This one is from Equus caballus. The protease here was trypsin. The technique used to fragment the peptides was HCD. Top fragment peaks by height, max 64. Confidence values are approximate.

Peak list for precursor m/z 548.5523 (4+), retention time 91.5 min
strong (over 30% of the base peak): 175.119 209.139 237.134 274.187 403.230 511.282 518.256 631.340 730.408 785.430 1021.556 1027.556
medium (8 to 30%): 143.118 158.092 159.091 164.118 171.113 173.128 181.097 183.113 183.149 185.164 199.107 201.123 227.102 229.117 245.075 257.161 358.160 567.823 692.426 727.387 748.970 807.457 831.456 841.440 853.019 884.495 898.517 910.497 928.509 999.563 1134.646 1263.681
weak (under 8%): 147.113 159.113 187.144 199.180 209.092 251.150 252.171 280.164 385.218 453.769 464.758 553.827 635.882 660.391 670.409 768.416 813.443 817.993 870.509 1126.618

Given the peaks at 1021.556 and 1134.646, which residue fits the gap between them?
The spacing comes out at 113.090. That corresponds to leucine or isoleucine (L/I), residue mass 113.084.

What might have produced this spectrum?
HVPRAVFVDLEPTVIDEVR
Assignment confidence: 99%

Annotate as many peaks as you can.
ion	m/z
a_2	209.139
b_2	237.134
y_5	631.340
b_9 2+	511.282
b_9	1021.556
y_4	518.256
y_2	274.187
y_6	730.408
y_1	175.119
y_3	403.230
y_7	831.456
PT-H2O internal	181.097
y_8	928.509
AV internal	171.113
PT internal	199.107
TV internal	201.123
b_10 2+	567.823
b_11	1263.681
y_8-H2O	910.497
TV-H2O internal	183.113
DL internal	229.117
TV-CO internal	173.128
EP internal	227.102
DE internal	245.075
y_1-NH3	158.092
b_7	807.457
y_2-NH3	257.161
b_10	1134.646
AV-CO internal	143.118
DLE internal	358.160
y_8 2+	464.758
b_8 2+	453.769
EP-H2O internal	209.092
y_3-H2O	385.218
b_6	660.391
y_7-H2O	813.443

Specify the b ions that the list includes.
b2, b6, b7, b8, b9, b10 and b11.

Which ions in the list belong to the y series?
y1, y2, y3, y4, y5, y6, y7 and y8.

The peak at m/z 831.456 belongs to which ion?
For m/z 831.456, the assignment is y_7: the last 7 residues (TVIDEVR), charge 1+.

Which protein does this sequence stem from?
Uncharacterized protein (F7ANC9), residues 249 to 267; it is shared, with other genes numbering 6.